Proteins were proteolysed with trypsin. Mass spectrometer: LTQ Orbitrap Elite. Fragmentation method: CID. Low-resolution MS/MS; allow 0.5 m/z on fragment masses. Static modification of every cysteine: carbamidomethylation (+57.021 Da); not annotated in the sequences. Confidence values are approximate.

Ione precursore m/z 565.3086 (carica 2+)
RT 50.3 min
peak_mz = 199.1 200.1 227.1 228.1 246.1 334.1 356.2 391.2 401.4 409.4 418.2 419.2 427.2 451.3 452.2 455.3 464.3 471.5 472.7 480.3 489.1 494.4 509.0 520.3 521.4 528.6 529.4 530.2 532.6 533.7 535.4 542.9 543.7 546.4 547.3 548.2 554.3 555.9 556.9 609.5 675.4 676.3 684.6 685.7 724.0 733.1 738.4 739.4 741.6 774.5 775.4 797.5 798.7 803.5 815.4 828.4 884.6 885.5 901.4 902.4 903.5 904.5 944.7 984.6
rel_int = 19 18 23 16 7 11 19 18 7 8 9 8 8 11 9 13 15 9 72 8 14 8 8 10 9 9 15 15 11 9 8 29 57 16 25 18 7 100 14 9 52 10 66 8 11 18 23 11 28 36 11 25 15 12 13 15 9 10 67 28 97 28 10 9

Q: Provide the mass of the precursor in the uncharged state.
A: Result 1128.603 Da; calc: (m/z − 1.00728) × 2.

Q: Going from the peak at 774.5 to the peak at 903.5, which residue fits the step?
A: The two peaks differ by 129.0; this matches glutamate (E), residue mass 129.0.

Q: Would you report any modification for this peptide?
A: None.

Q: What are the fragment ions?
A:
ion	m/z
b2	227.1
y2	246.1
b3	356.2
a4	427.2
b4	455.3
y9(2+)	509.0
parent-18(2+)	555.9
y6	675.4
y6 M+1	676.3
b7-17	738.4
b7-17 M+1	739.4
y7	774.5
y7 M+1	775.4
b8	884.6
y8-18	885.5
y8	903.5
y8 M+1	904.5

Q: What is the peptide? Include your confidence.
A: {"LIEVDGQEVK": 0.98}

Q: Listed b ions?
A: b2, b3, b4 and b8.

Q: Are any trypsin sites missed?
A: None.

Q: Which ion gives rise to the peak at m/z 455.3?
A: The peak at m/z 455.3 is assigned to b4, which represents the first 4 residues (LIEV), charge 1+.